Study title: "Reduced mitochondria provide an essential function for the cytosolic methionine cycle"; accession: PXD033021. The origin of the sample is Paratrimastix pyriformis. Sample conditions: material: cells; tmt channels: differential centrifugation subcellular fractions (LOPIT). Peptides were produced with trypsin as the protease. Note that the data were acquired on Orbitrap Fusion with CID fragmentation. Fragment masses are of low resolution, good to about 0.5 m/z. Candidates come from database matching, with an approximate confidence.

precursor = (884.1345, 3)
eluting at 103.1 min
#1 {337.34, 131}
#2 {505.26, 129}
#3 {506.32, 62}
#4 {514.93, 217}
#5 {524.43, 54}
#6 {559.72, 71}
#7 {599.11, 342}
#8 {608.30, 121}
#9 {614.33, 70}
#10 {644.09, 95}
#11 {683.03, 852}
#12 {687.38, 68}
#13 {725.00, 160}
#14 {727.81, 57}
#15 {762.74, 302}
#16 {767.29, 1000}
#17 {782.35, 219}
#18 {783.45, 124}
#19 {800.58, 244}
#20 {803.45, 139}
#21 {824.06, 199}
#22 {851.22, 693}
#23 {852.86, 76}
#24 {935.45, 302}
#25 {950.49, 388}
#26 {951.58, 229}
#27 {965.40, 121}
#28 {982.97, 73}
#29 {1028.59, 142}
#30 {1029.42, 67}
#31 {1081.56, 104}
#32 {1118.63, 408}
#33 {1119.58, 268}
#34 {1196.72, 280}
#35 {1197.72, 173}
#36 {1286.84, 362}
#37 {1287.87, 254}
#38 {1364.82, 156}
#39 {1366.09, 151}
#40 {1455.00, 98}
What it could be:
1. (tmt)-TPADPAPAPAPAPAPAPPVTAADMAR (probable, 90%)
PTMs: a TMT 6/10/11-plex tag on the N-terminus
Explained intensity: 76%
Protein: ATP-grasp domain-containing protein (PAPYR_3956, A0ABQ8UL09)
Species: Paratrimastix pyriformis
Precursor neutral mass: 2649.382 Da
Residues the ladder does not order: T1-D4, P5-A6, P7-A8, P11-A12, P13-A14, P15-A16, P17-R26
Assigned peaks: y10 at 1028.59 | y10 2+ at 514.93 | y12 at 1196.72 | y12 2+ at 599.11 | y14 at 1364.82 | y14 2+ at 683.03 | y16 2+ at 767.29 | y18 2+ at 851.22 | y20 2+ at 935.45 | b4 at 614.33 | b6 at 782.35 | b8 at 950.49 | b9 2+ at 524.43 | b10 at 1118.63 | b10 2+ at 559.72 | b12 at 1286.84 | b12 2+ at 644.09 | b14 at 1455.00 | b14 2+ at 727.81 | y11-H2O at 1081.56 | b6 iso1 at 783.45 | b8 iso1 at 951.58 | y10 iso1 at 1029.42 | b10 iso1 at 1119.58 | b12 iso1 at 1287.87